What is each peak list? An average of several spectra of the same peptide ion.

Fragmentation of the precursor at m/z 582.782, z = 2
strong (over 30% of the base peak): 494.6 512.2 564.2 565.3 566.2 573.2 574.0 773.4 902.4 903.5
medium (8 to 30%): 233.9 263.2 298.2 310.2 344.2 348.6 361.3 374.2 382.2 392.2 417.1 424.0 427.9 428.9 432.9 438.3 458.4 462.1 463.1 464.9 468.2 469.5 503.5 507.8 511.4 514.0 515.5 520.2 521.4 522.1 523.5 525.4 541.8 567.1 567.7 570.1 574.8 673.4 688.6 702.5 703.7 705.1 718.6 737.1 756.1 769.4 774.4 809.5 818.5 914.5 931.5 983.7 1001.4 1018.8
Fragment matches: 263.2 (b2), 374.2 (b3-H2O), 392.2 (b3), 463.1 (b4), 525.4 (y9²⁺), 574.0 (parent-H2O²⁺), 702.5 (y6), 705.1 (b6), 773.4 (y7), 774.4 (y7 isotope), 818.5 (b7), 902.4 (y8), 903.5 (y8 isotope), 931.5 (b8), 1001.4 (b9-NH3)
Top candidate: DM[+15.9949]EAQNLISK
Confidence: confident, 99%
Next best: none in contention
Modifications: oxidation on M2
Calculated monoisotopic mass: 1163.5492 Da
Bond coverage: 7 of 9
Order not shown by the fragments: Q5-N6, S9-K10

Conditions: This one is from Plasmodium falciparum. Peptides were fragmented with CID. The fragment scans are low resolution (about ±0.5 m/z).